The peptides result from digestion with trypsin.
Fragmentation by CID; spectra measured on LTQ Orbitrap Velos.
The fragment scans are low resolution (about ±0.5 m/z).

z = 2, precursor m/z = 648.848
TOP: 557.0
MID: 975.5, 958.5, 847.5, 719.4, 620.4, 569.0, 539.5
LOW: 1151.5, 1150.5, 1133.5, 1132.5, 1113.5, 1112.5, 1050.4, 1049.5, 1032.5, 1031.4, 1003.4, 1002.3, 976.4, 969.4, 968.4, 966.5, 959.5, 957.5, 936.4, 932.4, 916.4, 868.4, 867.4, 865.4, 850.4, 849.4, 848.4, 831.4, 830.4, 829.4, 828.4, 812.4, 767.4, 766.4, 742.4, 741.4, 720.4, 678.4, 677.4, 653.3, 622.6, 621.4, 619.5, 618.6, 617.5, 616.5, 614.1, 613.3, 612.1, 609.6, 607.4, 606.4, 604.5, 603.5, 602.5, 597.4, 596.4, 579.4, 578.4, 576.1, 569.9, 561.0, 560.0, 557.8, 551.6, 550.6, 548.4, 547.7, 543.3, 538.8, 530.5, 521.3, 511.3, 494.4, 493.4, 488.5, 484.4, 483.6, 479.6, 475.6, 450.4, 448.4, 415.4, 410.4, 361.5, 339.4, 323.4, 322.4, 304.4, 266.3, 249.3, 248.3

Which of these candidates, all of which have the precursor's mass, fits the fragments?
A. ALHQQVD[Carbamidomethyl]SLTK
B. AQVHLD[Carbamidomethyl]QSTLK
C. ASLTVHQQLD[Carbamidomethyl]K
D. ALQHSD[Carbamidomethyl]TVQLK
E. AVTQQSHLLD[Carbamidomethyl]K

Best fit: A

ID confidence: 90%
Annotation: y2+ 248.3, y4+ 448.4, b4+ 450.4, y9++ 557.0, b5+ 578.4, b5+ isotope 579.4, y5+ 620.4, y5+ isotope 621.4, b6+ 677.4, b6+ isotope 678.4, y6+ 719.4, y6+ isotope 720.4, y7-H2O+ 829.4, y7-NH3+ 830.4, y7+ 847.5, y7+ isotope 848.4, y8-H2O+ 957.5, y8-NH3+ 958.5, y8-NH3+ isotope 959.5, y8+ 975.5, y8+ isotope 976.4, b9+ 1049.5, b9+ isotope 1050.4, y9+ 1112.5, y9+ isotope 1113.5, b10+ 1150.5, b10+ isotope 1151.5